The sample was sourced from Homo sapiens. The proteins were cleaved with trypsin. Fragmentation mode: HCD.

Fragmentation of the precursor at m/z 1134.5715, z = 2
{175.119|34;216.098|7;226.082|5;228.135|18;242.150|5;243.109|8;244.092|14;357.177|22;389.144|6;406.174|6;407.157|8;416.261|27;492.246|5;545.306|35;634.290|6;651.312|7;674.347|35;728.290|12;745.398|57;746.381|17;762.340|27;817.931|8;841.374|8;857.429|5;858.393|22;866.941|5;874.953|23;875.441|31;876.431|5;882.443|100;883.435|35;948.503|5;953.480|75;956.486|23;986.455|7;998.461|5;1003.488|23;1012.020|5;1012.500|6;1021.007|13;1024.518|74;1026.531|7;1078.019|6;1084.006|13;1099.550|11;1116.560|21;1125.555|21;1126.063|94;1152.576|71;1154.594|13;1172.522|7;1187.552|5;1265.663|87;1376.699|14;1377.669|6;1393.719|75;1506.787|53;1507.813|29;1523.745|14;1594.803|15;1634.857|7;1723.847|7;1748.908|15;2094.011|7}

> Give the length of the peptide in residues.
Residues: 19.

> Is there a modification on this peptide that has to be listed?
Yes, it bears deamidation on Q15.

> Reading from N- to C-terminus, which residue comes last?
It is arginine (R).

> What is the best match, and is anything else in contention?
LNEYNQLQLQAAHAQ[Deamidated]EQIR (99%)

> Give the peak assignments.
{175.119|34 [y1+];216.098|7 [int(NE-CO)];226.082|5 [int(NE-H2O)];228.135|18 [b2+];242.150|5 [int(QL)];243.109|8 [int(NQ)];244.092|14 [int(NE)];357.177|22 [b3+];389.144|6 [int(NEY-H2O)];406.174|6 [int(YNQ)];407.157|8 [int(NEY)];416.261|27 [y3+];492.246|5 [unknown];545.306|35 [y4+];634.290|6 [b5+];651.312|7 [unknown];674.347|35 [y5+];728.290|12 [unknown];745.398|57 [y6+];746.381|17 [unknown];762.340|27 [b6+];817.931|8 [y14++];841.374|8 [unknown];857.429|5 [b7-H2O+];858.393|22 [b7-NH3+];866.941|5 [unknown];874.953|23 [y15++];875.441|31 [b7+];876.431|5 [unknown];882.443|100 [y7+];883.435|35 [unknown];948.503|5 [unknown];953.480|75 [y8+];956.486|23 [y16++];986.455|7 [b8-NH3+];998.461|5 [unknown];1003.488|23 [b8+];1012.020|5 [y17-H2O++];1012.500|6 [y17-NH3++];1021.007|13 [y17++];1024.518|74 [y9+];1026.531|7 [unknown];1078.019|6 [y18++];1084.006|13 [unknown];1099.550|11 [b9-NH3+];1116.560|21 [b9+];1125.555|21 [precursor-H2O++];1126.063|94 [precursor-NH3++];1152.576|71 [y10+];1154.594|13 [unknown];1172.522|7 [unknown];1187.552|5 [unknown];1265.663|87 [y11+];1376.699|14 [y12-NH3+];1377.669|6 [unknown];1393.719|75 [y12+];1506.787|53 [y13+];1507.813|29 [unknown];1523.745|14 [b13+];1594.803|15 [b14+];1634.857|7 [y14+];1723.847|7 [b15+];1748.908|15 [y15+];2094.011|7 [b18+]}

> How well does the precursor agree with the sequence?
Calculated m/z 1134.5720 implies an error of -0.4 ppm.

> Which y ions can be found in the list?
y1, y3, y4, y5, y6, y7, y8, y9, y10, y11, y12, y13, y14, y15, y16, y17 and y18.

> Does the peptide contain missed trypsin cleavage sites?
Zero.